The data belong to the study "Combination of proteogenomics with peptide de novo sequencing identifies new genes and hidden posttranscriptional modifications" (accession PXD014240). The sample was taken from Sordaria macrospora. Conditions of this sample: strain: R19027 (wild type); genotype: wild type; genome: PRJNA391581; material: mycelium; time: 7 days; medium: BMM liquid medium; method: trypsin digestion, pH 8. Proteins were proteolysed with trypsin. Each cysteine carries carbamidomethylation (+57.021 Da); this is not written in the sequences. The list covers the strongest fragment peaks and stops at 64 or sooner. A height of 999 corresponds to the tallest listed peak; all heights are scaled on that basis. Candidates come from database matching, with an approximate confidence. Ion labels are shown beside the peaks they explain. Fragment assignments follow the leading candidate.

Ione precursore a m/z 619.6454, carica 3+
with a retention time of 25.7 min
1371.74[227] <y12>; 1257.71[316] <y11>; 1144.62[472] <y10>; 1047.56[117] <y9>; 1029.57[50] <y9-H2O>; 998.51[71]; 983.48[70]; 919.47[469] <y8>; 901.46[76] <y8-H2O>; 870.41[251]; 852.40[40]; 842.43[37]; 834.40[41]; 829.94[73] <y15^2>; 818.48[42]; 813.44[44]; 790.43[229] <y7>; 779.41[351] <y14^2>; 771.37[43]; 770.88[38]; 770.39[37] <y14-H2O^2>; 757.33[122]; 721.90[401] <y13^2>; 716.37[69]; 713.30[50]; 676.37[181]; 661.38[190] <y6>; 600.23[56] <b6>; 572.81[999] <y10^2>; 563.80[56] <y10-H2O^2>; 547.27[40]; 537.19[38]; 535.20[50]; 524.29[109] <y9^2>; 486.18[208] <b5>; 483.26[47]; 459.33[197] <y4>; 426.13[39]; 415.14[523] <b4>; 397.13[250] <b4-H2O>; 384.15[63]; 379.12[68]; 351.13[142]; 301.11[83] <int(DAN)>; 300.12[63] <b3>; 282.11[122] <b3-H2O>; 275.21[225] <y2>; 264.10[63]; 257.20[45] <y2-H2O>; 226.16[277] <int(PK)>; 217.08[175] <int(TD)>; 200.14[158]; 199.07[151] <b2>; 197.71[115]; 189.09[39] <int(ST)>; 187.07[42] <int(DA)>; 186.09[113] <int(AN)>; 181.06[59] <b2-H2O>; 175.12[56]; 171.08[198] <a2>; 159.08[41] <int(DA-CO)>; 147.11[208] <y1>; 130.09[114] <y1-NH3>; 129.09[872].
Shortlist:
#1 (pyro)-QSTDANLPKEESDAIKK (almost certain, 99%)
Modified residues: cyclisation to pyroglutamate on the N-terminus | Intensity explained: 72% | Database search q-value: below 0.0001 | Protein: Biotin carboxylase (SMACR_09567, A0A8S8ZG96) | Species: Sordaria macrospora | Neutral mass: 1855.914 Da | Residues the ladder does not order: Q1-S2, S12-D13, A14-I15